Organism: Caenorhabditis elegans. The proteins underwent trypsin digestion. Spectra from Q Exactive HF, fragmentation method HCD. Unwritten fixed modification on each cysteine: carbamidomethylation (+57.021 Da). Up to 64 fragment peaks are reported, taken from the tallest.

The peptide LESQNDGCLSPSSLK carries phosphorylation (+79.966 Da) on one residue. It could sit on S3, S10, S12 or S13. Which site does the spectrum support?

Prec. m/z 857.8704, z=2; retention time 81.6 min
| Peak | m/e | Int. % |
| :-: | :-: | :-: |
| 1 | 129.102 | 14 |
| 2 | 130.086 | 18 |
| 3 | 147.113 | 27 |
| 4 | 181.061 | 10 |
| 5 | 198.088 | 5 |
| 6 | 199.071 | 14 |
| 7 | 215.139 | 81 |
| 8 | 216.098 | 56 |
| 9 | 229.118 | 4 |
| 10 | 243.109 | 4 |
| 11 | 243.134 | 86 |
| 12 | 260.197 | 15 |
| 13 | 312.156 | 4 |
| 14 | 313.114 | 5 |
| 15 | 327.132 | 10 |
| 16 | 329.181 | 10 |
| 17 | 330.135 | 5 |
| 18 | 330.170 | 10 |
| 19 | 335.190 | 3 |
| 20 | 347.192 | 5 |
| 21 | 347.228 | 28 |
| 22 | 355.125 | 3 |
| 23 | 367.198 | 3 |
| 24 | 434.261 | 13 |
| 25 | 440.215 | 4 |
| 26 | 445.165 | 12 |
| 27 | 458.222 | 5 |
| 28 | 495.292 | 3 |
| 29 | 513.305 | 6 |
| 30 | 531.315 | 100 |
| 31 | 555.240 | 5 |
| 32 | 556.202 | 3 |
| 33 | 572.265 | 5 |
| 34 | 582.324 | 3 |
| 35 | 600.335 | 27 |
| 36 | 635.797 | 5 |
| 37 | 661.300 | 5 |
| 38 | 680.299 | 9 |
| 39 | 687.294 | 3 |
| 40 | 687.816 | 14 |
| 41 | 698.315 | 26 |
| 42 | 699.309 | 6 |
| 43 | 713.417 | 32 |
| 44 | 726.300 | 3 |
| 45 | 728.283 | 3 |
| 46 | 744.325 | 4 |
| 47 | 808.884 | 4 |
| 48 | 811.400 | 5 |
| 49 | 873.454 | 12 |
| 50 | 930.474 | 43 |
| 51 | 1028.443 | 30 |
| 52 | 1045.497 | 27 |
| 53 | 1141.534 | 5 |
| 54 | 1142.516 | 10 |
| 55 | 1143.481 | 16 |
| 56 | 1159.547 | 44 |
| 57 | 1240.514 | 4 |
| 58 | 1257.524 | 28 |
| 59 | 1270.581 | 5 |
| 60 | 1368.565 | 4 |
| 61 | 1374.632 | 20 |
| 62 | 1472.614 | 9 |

Fits S10, not S12: y4 at 434.261 and y5 at 531.315. The site that agrees with y3 at 347.228, y4 at 434.261 and y5 at 531.315 is S10 and not S13. y6 at 698.315, y9 at 1028.443 and y11 at 1257.524 can be explained by S10 but not by S3. With the modification at S10, the peptide reads LESQNDGCLS(+79.97)PSSLK.

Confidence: confident, 99%
Peak identities: 129.102 (y1-H2O); 130.086 (y1-NH3); 147.113 (y1); 198.088 (int. SQ-H2O); 215.139 (a2); 216.098 (int. SQ); 243.109 (int. QN); 243.134 (b2); 260.197 (y2); 312.156 (b3-H2O); 330.170 (b3); 347.228 (y3); 434.261 (y4); 440.215 (b4-H2O); 445.165 (int. SQND); 458.222 (b4); 513.305 (y5-H2O); 531.315 (y5); 555.240 (b5-NH3); 572.265 (b5); 600.335 (y6-H3PO4); 680.299 (y6-H2O); 687.294 (b6); 687.816 (y13-H3PO4++); 698.315 (y6); 713.417 (y7-H3PO4); 726.300 (b7-H2O); 728.283 (y13-NH3++); 744.325 (b7); 808.884 (parent-H3PO4++); 811.400 (y7); 873.454 (y8-H3PO4); 930.474 (y9-H3PO4); 1028.443 (y9); 1045.497 (y10-H3PO4); 1143.481 (y10); 1159.547 (y11-H3PO4); 1240.514 (y11-NH3); 1257.524 (y11); 1368.565 (y12-NH3); 1374.632 (y13-H3PO4); 1472.614 (y13)